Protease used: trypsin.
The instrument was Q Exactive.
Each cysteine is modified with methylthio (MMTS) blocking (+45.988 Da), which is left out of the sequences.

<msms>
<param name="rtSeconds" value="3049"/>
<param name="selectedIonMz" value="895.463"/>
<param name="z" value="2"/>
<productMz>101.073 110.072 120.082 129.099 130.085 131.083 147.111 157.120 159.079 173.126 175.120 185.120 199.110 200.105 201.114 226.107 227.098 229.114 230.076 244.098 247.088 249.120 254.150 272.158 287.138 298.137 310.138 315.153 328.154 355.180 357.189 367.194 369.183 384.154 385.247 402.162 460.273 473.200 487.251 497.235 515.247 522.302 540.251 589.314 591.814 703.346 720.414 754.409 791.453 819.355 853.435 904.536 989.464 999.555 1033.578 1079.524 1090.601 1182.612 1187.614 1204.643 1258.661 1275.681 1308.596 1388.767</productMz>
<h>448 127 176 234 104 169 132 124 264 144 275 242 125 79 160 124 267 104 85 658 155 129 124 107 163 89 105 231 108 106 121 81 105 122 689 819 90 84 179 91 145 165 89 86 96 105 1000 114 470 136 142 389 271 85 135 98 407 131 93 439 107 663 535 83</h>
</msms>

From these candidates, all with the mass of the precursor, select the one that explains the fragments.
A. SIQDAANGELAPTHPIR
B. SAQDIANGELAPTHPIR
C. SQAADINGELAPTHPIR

Answer: B (SAQDIANGELAPTHPIR). Matching the b and y ions to the spectrum gives 10 for A, 14 for B and 10 for C.

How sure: 99%
Peak assignments: 101.073 (imm Q); 110.072 (imm H); 131.083 (a2); 159.079 (b2); 175.120 (y1); 200.105 (int(AQ)); 287.138 (b3); 384.154 (b4-H2O); 402.162 (b4); 487.251 (a5); 497.235 (b5-H2O); 515.247 (b5); 703.346 (b14^2); 720.414 (y6); 791.453 (y7); 904.536 (y8); 1033.578 (y9); 1090.601 (y10); 1187.614 (y11-NH3); 1204.643 (y11); 1258.661 (y12-NH3); 1275.681 (y12); 1388.767 (y13)